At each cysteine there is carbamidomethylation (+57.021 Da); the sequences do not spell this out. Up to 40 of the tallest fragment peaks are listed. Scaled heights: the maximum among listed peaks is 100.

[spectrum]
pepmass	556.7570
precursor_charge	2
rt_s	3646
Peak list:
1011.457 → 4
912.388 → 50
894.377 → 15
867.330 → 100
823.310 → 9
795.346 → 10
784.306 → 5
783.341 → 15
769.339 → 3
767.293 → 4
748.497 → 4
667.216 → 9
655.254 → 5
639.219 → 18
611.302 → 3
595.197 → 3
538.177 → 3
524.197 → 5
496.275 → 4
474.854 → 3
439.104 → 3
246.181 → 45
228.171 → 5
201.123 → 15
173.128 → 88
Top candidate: TVEGDDIDVK + a sodium ion in place of a proton (+21.982 Da) (site open) [fairly confident, 90%]
Observed mass: 1111.499 Da
Fragment ions: 173.128 -> a2 | 201.123 -> b2 | 228.171 -> y2-18 | 246.181 -> y2 | 496.275 -> y4 | 611.302 -> y5 | 783.341 -> y7 | 867.330 -> b8 | 894.377 -> y8-18 | 912.388 -> y8 | 1011.457 -> y9

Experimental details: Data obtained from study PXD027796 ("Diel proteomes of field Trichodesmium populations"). Sample conditions: organism: Trichodesmium; material: colonies of mixed morphology; setting: open ocean surface, subtropical Atlantic; extract: SDS protein extract, tryptic digest. Enzyme: trypsin. The mass spectrometer was Q Exactive HF.